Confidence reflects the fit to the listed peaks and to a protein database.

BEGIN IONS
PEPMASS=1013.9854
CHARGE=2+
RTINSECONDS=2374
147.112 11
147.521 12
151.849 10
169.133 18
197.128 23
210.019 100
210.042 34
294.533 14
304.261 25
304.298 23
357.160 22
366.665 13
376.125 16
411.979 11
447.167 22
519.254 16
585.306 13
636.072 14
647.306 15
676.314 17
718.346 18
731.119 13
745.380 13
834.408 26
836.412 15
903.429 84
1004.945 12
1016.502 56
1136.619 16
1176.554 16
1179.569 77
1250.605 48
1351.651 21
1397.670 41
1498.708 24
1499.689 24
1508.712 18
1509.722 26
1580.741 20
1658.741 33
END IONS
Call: ATPVC(cam)TFAYLGQAQTENR, 99%
Calculated mass: 2025.9578 Da; Matched intensity: 48%; Bond coverage: 10 of 17; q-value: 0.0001; Protein's organism: Toxoplasma gondii
What each peak is: 519.254 [y4] | 647.306 [y5] | 718.346 [y6] | 903.429 [y8] | 1016.502 [y9] | 1179.569 [y10] | 1250.605 [y11] | 1397.670 [y12] | 1498.708 [y13] | 1658.741 [y14] | 1508.712 [b14] | 169.133 [PV-CO internal] | 197.128 [PV internal] | 1509.722 [b14 13C]

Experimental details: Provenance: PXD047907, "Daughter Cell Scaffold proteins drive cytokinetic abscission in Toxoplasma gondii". Species sampled: Toxoplasma gondii GT1. Peptides were generated by digestion with trypsin. Mass spectrometer: Q Exactive.